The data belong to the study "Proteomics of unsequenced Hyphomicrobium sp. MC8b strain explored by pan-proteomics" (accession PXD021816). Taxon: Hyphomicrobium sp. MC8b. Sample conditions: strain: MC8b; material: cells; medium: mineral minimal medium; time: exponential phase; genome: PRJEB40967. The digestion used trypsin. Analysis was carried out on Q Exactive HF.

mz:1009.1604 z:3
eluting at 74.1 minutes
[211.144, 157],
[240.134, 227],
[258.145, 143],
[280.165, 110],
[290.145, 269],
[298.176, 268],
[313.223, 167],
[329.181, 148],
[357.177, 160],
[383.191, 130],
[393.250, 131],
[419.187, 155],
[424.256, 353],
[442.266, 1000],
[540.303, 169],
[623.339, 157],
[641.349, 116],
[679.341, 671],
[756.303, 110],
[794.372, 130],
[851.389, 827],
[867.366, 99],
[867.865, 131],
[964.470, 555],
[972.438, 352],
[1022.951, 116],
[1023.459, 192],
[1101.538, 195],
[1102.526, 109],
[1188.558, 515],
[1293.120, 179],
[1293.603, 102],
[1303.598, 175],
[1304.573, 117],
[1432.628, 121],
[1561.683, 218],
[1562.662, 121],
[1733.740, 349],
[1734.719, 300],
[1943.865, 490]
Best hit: IAKEPISLETPIGDEEDSHLGDFIEDR
Est. probability: 99%
Mods: none | Monoisotopic mass: 3024.4564 Da | Precursor mass error: +1.0 ppm | Explained intensity: 85% | Bond coverage: 16 of 26 | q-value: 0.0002 | Neutral mass: 3024.459 Da | Order not fixed by the main ion series: I1-K3, P5-E9, P11-I12, G13-D14, F23-I24, D26-R27
Annotated peaks:
[211.144, 157] int. PI,
[240.134, 227] int. KE-H2O,
[258.145, 143] int. KE,
[280.165, 110] int. PIS-H2O,
[290.145, 269] y2,
[298.176, 268] int. PIS,
[313.223, 167] b3,
[329.181, 148] int. AKE,
[357.177, 160] unassigned,
[383.191, 130] int. PIGD,
[393.250, 131] unassigned,
[419.187, 155] y3,
[424.256, 353] b4-H2O,
[442.266, 1000] b4,
[540.303, 169] int. PISLE,
[623.339, 157] unassigned,
[641.349, 116] int. PISLET,
[679.341, 671] y5,
[756.303, 110] unassigned,
[794.372, 130] y6,
[851.389, 827] y7,
[867.366, 99] y15++,
[867.865, 131] y15++ M+1,
[964.470, 555] y8,
[972.438, 352] y17++,
[1022.951, 116] y18++,
[1023.459, 192] y18++ M+1,
[1101.538, 195] y9,
[1102.526, 109] unassigned,
[1188.558, 515] y10,
[1293.120, 179] unassigned,
[1293.603, 102] unassigned,
[1303.598, 175] y11,
[1304.573, 117] unassigned,
[1432.628, 121] y12,
[1561.683, 218] y13,
[1562.662, 121] unassigned,
[1733.740, 349] y15,
[1734.719, 300] unassigned,
[1943.865, 490] y17